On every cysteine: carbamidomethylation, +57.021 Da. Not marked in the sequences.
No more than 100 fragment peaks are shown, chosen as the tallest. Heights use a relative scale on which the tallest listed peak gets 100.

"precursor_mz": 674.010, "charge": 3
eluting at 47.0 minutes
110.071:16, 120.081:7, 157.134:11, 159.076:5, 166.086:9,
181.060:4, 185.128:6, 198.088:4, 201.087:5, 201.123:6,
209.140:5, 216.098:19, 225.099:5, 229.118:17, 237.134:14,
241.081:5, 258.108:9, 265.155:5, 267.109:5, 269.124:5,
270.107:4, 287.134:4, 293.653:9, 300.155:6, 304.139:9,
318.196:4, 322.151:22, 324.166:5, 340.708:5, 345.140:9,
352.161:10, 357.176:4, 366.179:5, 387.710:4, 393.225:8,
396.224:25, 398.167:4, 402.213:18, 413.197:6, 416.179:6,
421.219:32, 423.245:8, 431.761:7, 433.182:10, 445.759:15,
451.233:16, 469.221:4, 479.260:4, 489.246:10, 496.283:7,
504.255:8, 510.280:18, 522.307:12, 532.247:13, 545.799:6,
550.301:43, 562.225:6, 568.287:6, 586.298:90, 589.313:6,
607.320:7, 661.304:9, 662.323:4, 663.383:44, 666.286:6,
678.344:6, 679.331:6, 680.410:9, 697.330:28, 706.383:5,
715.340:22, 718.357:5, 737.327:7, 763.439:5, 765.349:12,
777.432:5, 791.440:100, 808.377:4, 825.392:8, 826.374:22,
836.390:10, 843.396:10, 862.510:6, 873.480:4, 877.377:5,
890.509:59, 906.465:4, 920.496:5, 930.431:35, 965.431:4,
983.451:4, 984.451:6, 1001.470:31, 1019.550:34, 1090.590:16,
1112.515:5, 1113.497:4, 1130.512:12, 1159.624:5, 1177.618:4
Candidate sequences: {"AIEHVLQVEASQEPSHVF": 0.99}
PTMs: none
Elemental formula: C90H138N24O29
Matched intensity: 81%
Measured neutral mass: 2019.008 Da
Order taken from the database: A1-I2, E3-H4
Peak labels: b7 (791.440), y5 (586.298), b8 (890.509), b6 (663.383), b5 (550.301), y8 (930.431), b9 (1019.550), internal-PSHV (421.219), y9 (1001.470), y6-18 (697.330), b7^2+ (396.224), y7-17 (826.374), y6 (715.340), internal-PSH (322.151), internal-SQ (216.098), b9^2+ (510.280), y3 (402.213), internal-VE (229.118), b4 (451.233), imm(H) (110.071), b10 (1090.590), b8^2+ (445.759), internal-HV (237.134), a5 (522.307), y10 (1130.512), a2 (157.134), y4 (489.246), y7 (843.396), internal-PSH-18 (304.139), y5^2+ (293.653), internal-QE (258.108), internal-SQE (345.140), y1 (166.086), y7-18 (825.392), imm(F) (120.081), b2 (185.128), y7-18^2+ (413.197), y5-18 (568.287), b11^2+ (589.313), y9-17 (984.451), b10^2+ (545.799), a8 (862.510), internal-VEA (300.155), internal-VE-28 (201.123), internal-EASQ (416.179), y2 (265.155), internal-EA (201.087), internal-HV-28 (209.140), internal-SH (225.099), internal-SHV (324.166), internal-ASQ-18 (269.124), internal-AS (159.076), internal-EHV (366.179), internal-EH (267.109), internal-SQ-18 (198.088), y9-18 (983.451), b8-17 (873.480), internal-QVE (357.176), b11 (1177.618), internal-ASQ (287.134), internal-IEHV (479.260), b7-17^2+ (387.710)

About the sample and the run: The sample was obtained from Homo sapiens. Ions fragmented via HCD.